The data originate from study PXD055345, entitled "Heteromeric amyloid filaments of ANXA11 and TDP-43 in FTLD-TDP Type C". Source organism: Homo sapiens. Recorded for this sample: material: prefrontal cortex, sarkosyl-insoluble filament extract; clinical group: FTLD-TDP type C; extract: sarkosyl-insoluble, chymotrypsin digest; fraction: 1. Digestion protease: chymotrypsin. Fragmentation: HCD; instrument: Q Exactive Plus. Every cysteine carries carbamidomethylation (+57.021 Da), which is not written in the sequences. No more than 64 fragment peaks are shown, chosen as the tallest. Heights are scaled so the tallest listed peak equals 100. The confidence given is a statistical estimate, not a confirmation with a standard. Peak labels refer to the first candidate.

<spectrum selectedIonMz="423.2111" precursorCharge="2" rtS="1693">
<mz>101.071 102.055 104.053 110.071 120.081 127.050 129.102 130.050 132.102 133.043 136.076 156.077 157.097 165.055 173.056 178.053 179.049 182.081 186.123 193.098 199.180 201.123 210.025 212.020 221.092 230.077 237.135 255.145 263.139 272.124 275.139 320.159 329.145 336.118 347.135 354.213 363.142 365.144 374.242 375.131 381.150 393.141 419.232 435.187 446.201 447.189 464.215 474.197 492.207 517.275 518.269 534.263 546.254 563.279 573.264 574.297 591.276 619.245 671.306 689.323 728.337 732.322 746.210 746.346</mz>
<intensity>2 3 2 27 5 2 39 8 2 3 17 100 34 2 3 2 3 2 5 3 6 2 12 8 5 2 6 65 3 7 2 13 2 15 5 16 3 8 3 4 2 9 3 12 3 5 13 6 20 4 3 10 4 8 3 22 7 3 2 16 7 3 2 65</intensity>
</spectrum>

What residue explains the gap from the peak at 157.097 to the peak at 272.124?
The distance between the peaks is 115.027, which fits the residue mass of aspartate (D), 115.027.

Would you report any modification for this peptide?
No modifications to list.

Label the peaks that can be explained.
m/z 110.071: Imm-H
m/z 129.102: a2
m/z 136.076: Imm-Y
m/z 156.077: y1
m/z 157.097: b2
m/z 173.056: int(GD)
m/z 193.098: int(GY-CO)
m/z 221.092: int(GY)
m/z 230.077: int(GDG)
m/z 237.135: y2-H2O
m/z 255.145: y2
m/z 263.139: int(YV)
m/z 272.124: b3
m/z 320.159: int(GYV)
m/z 329.145: b4
m/z 336.118: int(DGY)
m/z 354.213: y3
m/z 393.141: int(GDGY)
m/z 419.232: int(GYVV)
m/z 435.187: int(DGYV)
m/z 464.215: a5
m/z 474.197: b5-H2O
m/z 492.207: b5
m/z 517.275: y4
m/z 563.279: a6
m/z 573.264: b6-H2O
m/z 574.297: y5
m/z 591.276: b6
m/z 689.323: y6
m/z 728.337: y7-H2O
m/z 746.346: y7

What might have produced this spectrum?
  VGDGYVVH [99%]